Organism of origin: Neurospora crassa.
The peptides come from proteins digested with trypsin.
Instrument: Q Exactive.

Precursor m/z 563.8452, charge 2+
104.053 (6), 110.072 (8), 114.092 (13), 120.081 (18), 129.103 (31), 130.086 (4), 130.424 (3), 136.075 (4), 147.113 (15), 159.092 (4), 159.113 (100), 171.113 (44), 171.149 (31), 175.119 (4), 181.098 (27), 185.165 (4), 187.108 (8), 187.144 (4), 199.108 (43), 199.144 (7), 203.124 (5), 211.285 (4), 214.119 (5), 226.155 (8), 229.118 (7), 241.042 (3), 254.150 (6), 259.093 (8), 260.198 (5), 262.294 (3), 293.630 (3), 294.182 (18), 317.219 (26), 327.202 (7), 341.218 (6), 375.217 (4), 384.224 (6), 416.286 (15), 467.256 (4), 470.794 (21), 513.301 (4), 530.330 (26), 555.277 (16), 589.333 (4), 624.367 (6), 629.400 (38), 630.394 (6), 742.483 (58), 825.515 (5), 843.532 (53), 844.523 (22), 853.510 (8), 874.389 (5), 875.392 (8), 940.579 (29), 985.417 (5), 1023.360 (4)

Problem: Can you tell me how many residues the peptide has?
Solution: 11 residues long.

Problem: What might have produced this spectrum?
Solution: SVPTLVNVGLK
Confidence in the match: almost certain, 99%

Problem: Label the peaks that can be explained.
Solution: 129.103 [y1-H2O] | 130.086 [y1-NH3] | 147.113 [y1] | 159.113 [a2] | 171.113 [internal-GL] | 181.098 [internal-PT-H2O] | 187.108 [b2] | 199.108 [internal-PT] | 214.119 [internal-VN] | 260.198 [y2] | 317.219 [y3] | 327.202 [internal-LVN] | 384.224 [internal-NVGL] | 416.286 [y4] | 470.794 [y9++] | 513.301 [y5-NH3] | 530.330 [y5] | 629.400 [y6] | 742.483 [y7] | 825.515 [y8-H2O] | 843.532 [y8] | 940.579 [y9]